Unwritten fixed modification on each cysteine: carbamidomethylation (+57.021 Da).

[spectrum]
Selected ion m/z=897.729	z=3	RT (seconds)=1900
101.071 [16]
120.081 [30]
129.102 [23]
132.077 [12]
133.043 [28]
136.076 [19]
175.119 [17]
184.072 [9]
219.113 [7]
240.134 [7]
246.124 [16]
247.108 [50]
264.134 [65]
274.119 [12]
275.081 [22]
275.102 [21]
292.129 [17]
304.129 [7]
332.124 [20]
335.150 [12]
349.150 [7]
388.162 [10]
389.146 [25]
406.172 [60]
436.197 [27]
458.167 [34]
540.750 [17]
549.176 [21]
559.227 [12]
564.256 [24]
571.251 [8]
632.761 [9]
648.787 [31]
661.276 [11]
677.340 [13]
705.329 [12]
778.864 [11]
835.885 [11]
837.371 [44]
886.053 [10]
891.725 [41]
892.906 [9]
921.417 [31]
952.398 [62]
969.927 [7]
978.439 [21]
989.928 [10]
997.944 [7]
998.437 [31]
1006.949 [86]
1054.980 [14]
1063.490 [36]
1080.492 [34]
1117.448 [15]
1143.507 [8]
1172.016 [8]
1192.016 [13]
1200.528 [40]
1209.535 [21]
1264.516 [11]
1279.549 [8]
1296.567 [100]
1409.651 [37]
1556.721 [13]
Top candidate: QYGGCLGNGNNFISEKDCLQTCR
How sure: 99%
Modifications: only the fixed ones
Chemical formula: C109H171N35O39S3
Calculated monoisotopic mass: 2690.1636 Da
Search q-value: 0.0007
Protein's organism: Mus musculus
Neutral mass: 2690.165 Da
Annotated peaks: {"y10": 1296.567, "y17++": 1006.949, "a2": 264.134, "y7": 952.398, "b4": 406.172, "y6": 837.371, "parent-H2O+++": 891.725, "y21++": 1200.528, "y11": 1409.651, "y18++": 1063.490, "y8": 1080.492, "y10++": 648.787, "y17-NH3++": 998.437, "y15++": 921.417, "immonium F": 120.081, "immonium C(cam)": 133.043, "y3": 436.197, "b4-NH3": 389.146, "y4": 564.256, "internal GGC": 275.081, "y16++": 978.439, "b2-NH3": 275.102, "y9": 1209.535, "b5-NH3": 549.176, "b3-NH3": 332.124, "immonium Y": 136.076, "b2": 292.129, "y8++": 540.750, "y1": 175.119, "a1": 101.071, "b11-H2O": 1117.448, "y18-NH3++": 1054.980, "y5": 677.340, "y21-NH3++": 1192.016, "y12": 1556.721, "b2-H2O": 274.119, "y2": 335.150, "y11++": 705.329, "b12-H2O": 1264.516, "y12++": 778.864, "b6-H2O": 661.276, "y13++": 835.885, "b4-H2O": 388.162, "y14++": 892.906, "y19++": 1143.507, "y10-NH3": 1279.549, "y20++": 1172.016, "b3": 349.150, "y16-NH3++": 969.927, "y17-H2O++": 997.944}

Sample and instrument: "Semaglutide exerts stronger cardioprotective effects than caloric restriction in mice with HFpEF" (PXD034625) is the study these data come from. Organism of origin: Mus musculus. Recorded for this sample: material: blood plasma. Digest: trypsin. Fragmentation = HCD.